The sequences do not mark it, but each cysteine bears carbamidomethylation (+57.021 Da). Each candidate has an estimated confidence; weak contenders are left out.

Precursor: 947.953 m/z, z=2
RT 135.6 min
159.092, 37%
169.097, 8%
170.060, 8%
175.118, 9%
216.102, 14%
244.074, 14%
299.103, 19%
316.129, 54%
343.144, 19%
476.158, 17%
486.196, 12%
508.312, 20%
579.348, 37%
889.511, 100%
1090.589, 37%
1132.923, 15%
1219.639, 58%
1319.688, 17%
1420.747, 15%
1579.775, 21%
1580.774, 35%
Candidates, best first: {"WECTVESNPNVATFIK": "90%"}
Chemical formula: C84H127N21O27S
Calculated monoisotopic mass: 1893.8931 Da
Bond coverage: 7 of 15
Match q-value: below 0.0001
Identified fragments:
* 159.092 = imm W
* 316.129 = b2
* 476.158 = b3
* 508.312 = y4
* 579.348 = y5
* 889.511 = y8
* 1090.589 = y10
* 1219.639 = y11
* 1579.775 = y14
* 1580.774 = y14 isotope

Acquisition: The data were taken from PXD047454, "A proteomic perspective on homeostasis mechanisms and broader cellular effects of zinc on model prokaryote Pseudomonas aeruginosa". The biological material was derived from Pseudomonas aeruginosa PAO1. Recorded for this sample: material: cells; medium: M9 minimal medium; time: 16 h (mid-log phase). The enzyme used for digestion was trypsin. Spectrometer: Q Exactive.